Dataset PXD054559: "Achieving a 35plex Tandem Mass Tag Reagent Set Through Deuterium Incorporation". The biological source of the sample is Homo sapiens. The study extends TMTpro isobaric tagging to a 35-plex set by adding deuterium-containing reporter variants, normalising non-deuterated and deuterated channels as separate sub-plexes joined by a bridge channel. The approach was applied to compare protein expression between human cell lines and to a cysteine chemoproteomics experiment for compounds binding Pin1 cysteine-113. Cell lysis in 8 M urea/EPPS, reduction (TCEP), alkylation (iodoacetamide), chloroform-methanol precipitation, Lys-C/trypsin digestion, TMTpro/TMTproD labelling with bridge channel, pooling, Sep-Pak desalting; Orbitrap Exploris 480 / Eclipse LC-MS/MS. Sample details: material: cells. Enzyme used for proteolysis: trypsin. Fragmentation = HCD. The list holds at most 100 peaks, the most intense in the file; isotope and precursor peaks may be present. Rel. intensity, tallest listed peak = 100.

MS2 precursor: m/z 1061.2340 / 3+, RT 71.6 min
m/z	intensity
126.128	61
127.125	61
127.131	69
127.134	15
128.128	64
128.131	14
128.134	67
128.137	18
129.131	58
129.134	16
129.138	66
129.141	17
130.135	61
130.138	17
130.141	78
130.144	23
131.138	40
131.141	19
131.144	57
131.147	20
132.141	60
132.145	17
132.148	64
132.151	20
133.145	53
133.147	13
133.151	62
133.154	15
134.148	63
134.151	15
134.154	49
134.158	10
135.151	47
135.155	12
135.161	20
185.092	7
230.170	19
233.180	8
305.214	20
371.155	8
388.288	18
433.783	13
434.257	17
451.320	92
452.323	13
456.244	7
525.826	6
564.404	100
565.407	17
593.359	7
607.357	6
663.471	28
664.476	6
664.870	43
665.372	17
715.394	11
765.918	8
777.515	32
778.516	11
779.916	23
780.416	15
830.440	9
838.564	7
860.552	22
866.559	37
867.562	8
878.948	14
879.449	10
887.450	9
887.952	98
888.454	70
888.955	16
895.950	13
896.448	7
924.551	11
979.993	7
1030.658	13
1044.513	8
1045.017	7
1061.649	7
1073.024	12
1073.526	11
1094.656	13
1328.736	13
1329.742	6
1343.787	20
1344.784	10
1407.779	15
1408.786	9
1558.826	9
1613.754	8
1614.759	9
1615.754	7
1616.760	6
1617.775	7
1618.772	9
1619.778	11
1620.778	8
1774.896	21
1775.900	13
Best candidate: (+304.21)-EK(+304.21)PSYDTETDPSEGLM(+15.99)NVLK(+304.21) [very strong, 99%]
Mods: a TMTpro tag on the N-terminus, a TMTpro tag on K2, oxidation on M16 and a TMTpro tag on K20
Intensity explained: 93%
Cleavages seen: 17 of 19
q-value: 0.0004
Protein's organism: Homo sapiens
Neutral mass: 3180.680 Da
Residues the ladder does not order: P3-S4, P11-S12
Ions assigned:
mz,ion
564.404,y2
887.952,b10++
451.320,y1
130.141,tag reporter
888.454,b10++ isotope
127.131,tag reporter
128.134,tag reporter
129.138,tag reporter
132.148,tag reporter
128.128,tag reporter
134.148,tag reporter
133.151,tag reporter
126.128,tag reporter
130.135,tag reporter
127.125,tag reporter
132.141,tag reporter
129.131,tag reporter
131.144,tag reporter
133.145,tag reporter
134.154,tag reporter
135.151,tag reporter
664.870,b6++
131.138,tag reporter
866.559,b2
777.515,y4
663.471,y3
779.916,b8++
130.144,tag reporter
860.552,y5-CH4SO
1774.896,b10
1343.787,y10-CH4SO
305.214,cleaved tag
132.151,tag reporter
135.161,tag reporter
131.147,tag reporter
131.141,tag reporter
128.137,tag reporter
130.138,tag reporter
434.257,b1
665.372,b6++ isotope
129.141,tag reporter
565.407,y2 isotope
132.145,tag reporter
888.955,b10++ 2nd isotope
129.134,tag reporter
134.151,tag reporter
127.134,tag reporter
133.154,tag reporter
780.416,b8++ isotope
1407.779,y10
128.131,tag reporter
878.948,b10-H2O++
1775.900,b10 isotope
1328.736,b6
133.147,tag reporter
1094.656,y7
433.783,b2++
1030.658,y7-CH4SO
452.323,y1 isotope
135.155,tag reporter
1073.024,b14++
924.551,y5
715.394,b7++
1073.526,b14++ isotope
778.516,y4 isotope
134.158,tag reporter
879.449,b10-H2O++ isotope
1344.784,y10-CH4SO isotope
830.440,b9++
1558.826,b8
1408.786,y10 isotope
371.155,int. PSEG
1044.513,b13++
867.562,b2 isotope
979.993,b12++
185.092,int. PS
1045.017,b13++ isotope
838.564,a2
1329.742,b6 isotope
525.826,b4++
607.357,b5++
664.476,y3 isotope